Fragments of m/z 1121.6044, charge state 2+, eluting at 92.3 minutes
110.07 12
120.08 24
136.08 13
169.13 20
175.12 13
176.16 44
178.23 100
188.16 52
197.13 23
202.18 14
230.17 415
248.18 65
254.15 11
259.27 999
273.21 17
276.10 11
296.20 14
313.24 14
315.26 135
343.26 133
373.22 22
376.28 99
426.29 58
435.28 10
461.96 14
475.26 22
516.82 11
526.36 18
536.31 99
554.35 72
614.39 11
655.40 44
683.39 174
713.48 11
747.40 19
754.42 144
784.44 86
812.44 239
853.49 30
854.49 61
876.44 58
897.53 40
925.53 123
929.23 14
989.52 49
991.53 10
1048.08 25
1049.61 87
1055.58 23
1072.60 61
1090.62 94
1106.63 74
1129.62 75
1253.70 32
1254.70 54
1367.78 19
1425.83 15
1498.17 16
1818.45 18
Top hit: (tmt)-LM(ox)QEEIFGPVVAFC(cam)K(tmt) (very high, 99%)
Modified residues: a TMT 6/10/11-plex tag on the N-terminus, oxidation on M2, carbamidomethylation on C14 and a TMT 6/10/11-plex tag on K15; Formula: C97[13C]8H166N20[15N]2O27S2; Theoretical neutral mass: 2241.1943 Da; Share of listed intensity explained: 52%; Backbone bonds with an ion: 11 of 14; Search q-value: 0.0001; Precursor neutral mass: 2241.194 Da; Residues whose order the peaks leave open: M2-E4, P9-V10
Fragment assignments: 120.08 = imm(F); 230.17 = whole tag; 254.15 = int. GPV; 296.20 = int. PVV; 315.26 = a1; 343.26 = b1; 376.28 = y1; 426.29 = b2-64; 536.31 = y2; 554.35 = b3-64; 683.39 = y3; 747.40 = b4; 754.42 = y4; 812.44 = b5-64; 853.49 = y5; 876.44 = b5; 925.53 = b6-64; 989.52 = b6; 1049.61 = y7; 1072.60 = b7-64; 1106.63 = y8; 1129.62 = b8-64; 1253.70 = y9

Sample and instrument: Sample organism: Bacillus subtilis PY79. Recorded for this sample: strain: PY79; material: mature spores; extract: high pH reversed-phase peptide fraction; fraction: 6. The digestion used trypsin. The spectra were recorded on Orbitrap Fusion.